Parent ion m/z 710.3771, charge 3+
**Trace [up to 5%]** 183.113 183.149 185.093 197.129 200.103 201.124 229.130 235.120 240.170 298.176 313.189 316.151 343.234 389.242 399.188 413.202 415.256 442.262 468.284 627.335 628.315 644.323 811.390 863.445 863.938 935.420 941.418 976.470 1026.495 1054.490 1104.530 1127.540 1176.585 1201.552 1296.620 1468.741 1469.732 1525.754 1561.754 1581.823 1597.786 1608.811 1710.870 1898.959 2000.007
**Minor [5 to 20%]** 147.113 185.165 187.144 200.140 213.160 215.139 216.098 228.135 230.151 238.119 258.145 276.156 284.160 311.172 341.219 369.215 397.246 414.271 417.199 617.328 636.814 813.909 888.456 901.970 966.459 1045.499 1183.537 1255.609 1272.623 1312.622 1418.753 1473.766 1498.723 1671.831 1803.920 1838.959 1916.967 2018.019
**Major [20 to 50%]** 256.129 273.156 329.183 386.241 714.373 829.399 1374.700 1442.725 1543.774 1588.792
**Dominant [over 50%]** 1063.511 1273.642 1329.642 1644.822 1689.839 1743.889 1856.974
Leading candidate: TK[Carbamyl]IVTTLGPATDRDNNLEK
Reliability: 90%
Molecular formula: C89H153N27O33 | Calculated mass: 2128.1124 Da | Intensity explained: 53% | Bonds covered: 13 of 18 | Observed mass: 2128.109 Da
Ion assignments: 1743.889 = y16 | 1644.822 = y15 | 1856.974 = y17 | 1329.642 = y12 | 273.156 = b2 | 1543.774 = y14 | 1442.725 = y13 | 256.129 = b2-17 | 386.241 = b3 | 200.140 = NL-28 internal | 187.144 = TL-28 internal | 369.215 = b3-17 | 1272.623 = y11 | 1312.622 = y12-17 | 215.139 = TL internal | 228.135 = NL internal | 636.814 = y11^2 | 276.156 = y2 | 888.456 = y7 | 1838.959 = y17-18 | 147.113 = y1 | 258.145 = y2-18 | 617.328 = y5 | 185.165 = IV-28 internal | 813.909 = y15-18^2 | 213.160 = IV internal | 863.938 = y16-17^2 | 197.129 = TL-18 internal | 863.445 = y16-18^2 | 1525.754 = y14-18 | 183.113 = VT-18 internal | 201.124 = VT internal | 1104.530 = y9 | 389.242 = y3 | 468.284 = b4-17 | 415.256 = IVTT internal

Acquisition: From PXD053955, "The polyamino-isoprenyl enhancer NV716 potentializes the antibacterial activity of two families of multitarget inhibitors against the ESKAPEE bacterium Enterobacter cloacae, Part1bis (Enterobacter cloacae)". Sample species: Enterobacter cloacae. Recorded for this sample: strain: ATCC 23355; material: cell lysate; extract: streptavidin enrichment of click-labelled proteins. Proteolysis: trypsin. Instrument | Q Exactive Plus. These are deconvoluted peaks, so an ion of higher charge, the precursor included, can appear at its 1+ m/z.